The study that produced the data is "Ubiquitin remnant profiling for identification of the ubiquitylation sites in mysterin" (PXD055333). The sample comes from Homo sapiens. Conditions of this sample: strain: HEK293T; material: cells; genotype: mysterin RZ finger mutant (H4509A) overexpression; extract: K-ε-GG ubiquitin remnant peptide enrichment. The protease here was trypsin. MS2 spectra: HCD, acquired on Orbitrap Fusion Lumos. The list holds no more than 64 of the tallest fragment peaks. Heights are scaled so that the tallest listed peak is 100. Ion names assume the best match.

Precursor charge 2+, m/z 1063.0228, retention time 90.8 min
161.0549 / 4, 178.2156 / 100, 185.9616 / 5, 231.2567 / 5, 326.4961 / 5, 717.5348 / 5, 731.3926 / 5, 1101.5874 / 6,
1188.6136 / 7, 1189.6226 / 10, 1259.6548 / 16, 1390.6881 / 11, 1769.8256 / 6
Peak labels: y6 = 731.3926; y8 = 1101.5874; y9 = 1188.6136; y9 M+1 = 1189.6226; y10 = 1259.6548; y11 = 1390.6881
Rank 1: DYLETLMASQK(+114.04)AADWIR
Certainty: 90%
Mods: a diglycine remnant of ubiquitin on K11
Elemental formula: C93H145N25O30S
Calculated monoisotopic mass: 2124.0310 Da
Explained intensity: 30%
Bond coverage: 5 of 16
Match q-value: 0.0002
Protein: tRNA-dihydrouridine(47) synthase [NAD(P)(+)]-like (DUS3L, Q96G46)
Position in protein: 609-625
Organism: Homo sapiens
Observed mass: 2124.031 Da
Stretches of unproven order: D1-L6, Q10-K11, A12-R17